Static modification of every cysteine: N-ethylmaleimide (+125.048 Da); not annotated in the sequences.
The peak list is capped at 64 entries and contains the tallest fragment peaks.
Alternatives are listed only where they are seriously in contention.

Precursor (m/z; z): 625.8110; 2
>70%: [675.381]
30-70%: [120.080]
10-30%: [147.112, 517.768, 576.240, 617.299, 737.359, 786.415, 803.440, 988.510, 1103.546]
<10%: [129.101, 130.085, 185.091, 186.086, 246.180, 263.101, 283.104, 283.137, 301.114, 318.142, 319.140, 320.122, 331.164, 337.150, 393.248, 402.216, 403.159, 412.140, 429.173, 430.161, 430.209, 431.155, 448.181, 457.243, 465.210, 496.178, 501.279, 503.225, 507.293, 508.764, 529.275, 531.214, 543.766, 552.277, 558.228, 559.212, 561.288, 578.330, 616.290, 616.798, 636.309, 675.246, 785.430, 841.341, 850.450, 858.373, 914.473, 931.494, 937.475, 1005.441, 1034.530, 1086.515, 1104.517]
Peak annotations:
147.112,y1
246.180,y2
393.248,y3
507.293,y4
578.330,y5
675.381,y6
803.440,y7
931.494,y8
988.510,y9
1103.546,y10
552.277,y10²⁺
263.101,b2
320.122,b3
448.181,b4
576.240,b5
858.373,b8
1005.441,b9
1104.517,b10
129.101,y1-H2O
130.085,y1-NH3
786.415,y7-NH3
914.473,y8-NH3
543.766,y10-NH3²⁺
431.155,b4-NH3
558.228,b5-H2O
559.212,b5-NH3
841.341,b8-NH3
616.798,precursor-H2O²⁺
617.299,precursor-NH3²⁺
186.086,internal GQ
283.137,internal PAN
301.114,internal N[+0.9840]GQ
429.173,internal N[+0.9840]GQQ
430.209,internal PANF
529.275,internal PANFV
120.080,immonium F
Candidate: FN[+0.9840]GQQPANFVK
Estimated confidence: 99%
Other possibilities: n/a
Theoretical neutral mass: 1249.6091 Da
Share of listed intensity explained: 76%
Bond coverage: 10 of 10
Species: Rhodotorula toruloides
Observed mass: 1249.607 Da
Order not shown by the fragments: none

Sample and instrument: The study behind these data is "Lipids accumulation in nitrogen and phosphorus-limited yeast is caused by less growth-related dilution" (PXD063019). The study covers Yarrowia lipolytica and Rhodotorula toruloides. Sample details: strain: IFO0880; material: cells; method: label-free data-dependent acquisition, Orbitrap Fusion Lumos. The enzyme used for digestion was trypsin. Fragmentation was done with HCD.